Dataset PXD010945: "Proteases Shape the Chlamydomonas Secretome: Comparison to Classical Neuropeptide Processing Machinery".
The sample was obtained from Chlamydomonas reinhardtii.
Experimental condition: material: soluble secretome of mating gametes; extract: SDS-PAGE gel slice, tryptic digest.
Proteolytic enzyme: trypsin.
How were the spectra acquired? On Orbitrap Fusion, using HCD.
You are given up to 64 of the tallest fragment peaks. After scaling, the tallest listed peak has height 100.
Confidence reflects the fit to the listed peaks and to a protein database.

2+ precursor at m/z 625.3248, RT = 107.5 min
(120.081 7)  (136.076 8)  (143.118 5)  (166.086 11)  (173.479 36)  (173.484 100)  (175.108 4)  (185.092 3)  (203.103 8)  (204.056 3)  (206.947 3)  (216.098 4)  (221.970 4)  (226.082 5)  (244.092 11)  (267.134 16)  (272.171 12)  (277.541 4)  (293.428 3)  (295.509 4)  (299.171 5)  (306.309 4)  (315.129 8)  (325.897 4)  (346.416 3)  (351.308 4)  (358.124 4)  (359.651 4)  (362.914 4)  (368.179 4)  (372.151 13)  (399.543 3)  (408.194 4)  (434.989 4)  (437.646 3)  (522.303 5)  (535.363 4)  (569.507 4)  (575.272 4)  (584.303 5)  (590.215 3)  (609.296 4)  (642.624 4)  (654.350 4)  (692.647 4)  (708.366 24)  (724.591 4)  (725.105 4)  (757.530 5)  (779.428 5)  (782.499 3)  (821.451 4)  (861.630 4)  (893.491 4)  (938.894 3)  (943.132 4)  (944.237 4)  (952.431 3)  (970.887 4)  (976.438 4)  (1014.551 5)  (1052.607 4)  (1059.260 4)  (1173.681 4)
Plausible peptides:
* NEAGVLGQITTF (near certain, 99%)
Modifications: none; Calculated mass: 1248.6350 Da; Matched intensity: 20%; Backbone bonds with an ion: 8 of 11; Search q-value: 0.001; Termini: one end was not made by the enzyme; Residues whose order the peaks leave open: N1-E2, G7-I9
Explained peaks: 120.081 [immonium F] | 166.086 [y1+] | 216.098 [a2+] | 226.082 [b2-H2O+] | 244.092 [b2+] | 267.134 [y2+] | 315.129 [b3+] | 368.179 [y3+] | 372.151 [b4+] | 584.303 [b6+] | 779.428 [y7+]